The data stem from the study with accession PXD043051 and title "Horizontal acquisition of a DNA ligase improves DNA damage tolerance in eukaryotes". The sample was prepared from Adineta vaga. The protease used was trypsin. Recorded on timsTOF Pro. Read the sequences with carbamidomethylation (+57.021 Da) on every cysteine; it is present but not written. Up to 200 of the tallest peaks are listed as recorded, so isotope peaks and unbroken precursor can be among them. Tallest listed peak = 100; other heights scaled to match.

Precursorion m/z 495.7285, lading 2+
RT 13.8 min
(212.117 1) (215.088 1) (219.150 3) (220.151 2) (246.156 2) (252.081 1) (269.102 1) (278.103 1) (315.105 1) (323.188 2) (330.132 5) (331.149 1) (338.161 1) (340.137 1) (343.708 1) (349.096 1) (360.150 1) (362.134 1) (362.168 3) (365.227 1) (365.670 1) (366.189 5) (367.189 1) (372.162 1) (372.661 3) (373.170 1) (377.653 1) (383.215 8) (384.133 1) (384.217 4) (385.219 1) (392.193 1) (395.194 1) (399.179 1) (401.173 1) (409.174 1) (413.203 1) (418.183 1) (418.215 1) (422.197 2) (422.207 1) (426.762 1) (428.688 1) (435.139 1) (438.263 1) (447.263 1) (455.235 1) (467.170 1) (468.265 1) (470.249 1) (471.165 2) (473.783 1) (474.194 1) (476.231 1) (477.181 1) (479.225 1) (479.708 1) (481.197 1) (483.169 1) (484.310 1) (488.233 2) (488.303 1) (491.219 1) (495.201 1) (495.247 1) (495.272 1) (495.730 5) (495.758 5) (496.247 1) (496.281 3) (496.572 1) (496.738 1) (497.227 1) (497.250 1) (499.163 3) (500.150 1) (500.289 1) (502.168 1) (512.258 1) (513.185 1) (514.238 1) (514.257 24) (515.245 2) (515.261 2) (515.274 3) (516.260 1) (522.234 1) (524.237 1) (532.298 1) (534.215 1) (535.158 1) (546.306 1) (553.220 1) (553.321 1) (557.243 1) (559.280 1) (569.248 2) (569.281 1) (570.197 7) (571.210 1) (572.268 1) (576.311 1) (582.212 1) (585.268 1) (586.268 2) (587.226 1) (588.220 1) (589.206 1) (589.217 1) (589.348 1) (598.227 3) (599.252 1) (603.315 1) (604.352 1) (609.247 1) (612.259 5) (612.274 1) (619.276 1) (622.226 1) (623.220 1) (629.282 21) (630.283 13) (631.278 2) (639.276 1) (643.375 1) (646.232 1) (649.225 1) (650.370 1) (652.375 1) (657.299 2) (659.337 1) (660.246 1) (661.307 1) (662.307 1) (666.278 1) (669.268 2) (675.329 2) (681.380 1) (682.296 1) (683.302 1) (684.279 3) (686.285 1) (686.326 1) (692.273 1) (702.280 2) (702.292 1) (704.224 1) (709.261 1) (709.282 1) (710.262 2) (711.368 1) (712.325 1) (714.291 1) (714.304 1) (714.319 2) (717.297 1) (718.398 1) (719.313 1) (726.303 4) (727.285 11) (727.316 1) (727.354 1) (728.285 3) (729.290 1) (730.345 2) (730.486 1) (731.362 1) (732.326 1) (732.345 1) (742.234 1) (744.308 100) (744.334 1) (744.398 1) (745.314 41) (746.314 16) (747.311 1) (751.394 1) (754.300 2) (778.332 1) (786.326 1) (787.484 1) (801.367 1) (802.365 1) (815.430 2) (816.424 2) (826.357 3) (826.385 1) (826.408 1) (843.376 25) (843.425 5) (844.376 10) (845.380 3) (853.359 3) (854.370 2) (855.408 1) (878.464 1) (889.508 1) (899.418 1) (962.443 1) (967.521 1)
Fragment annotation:
a2 219.15
y2 246.16
int(VDD) 330.13
b3 362.17
y3-NH3 366.19
y3-NH3 iso1 367.19
y6²⁺ 372.66
y3 383.22
int(DMH) 384.13
y3 iso1 384.22
y3 iso2 385.22
y7²⁺ 422.20
p²⁺ 495.73
y4-H2O 496.25
int(DDMH) 499.16
y4 514.26
y4 iso1 515.26
y4 iso2 516.26
y5-NH3 612.26
y5 629.28
y5 iso1 630.28
y6-H2O 726.30
b6-H2O 727.29
b6-H2O iso1 728.29
b6-H2O iso2 729.29
y6 744.31
y6 iso1 745.31
y6 iso2 746.31
y6 iso3 747.31
y7-NH3 826.36
y7 843.38
y7 iso1 844.38
y7 iso2 845.38
Candidates, best first:
  FVDDMHAR (secure)
Chemical formula: C42H63N13O13S; Calculated mass: 989.4389 Da; Precursor error: +3.6 ppm; Explained intensity: 62%; Backbone bonds with an ion: 6 of 7; Observed mass: 989.442 Da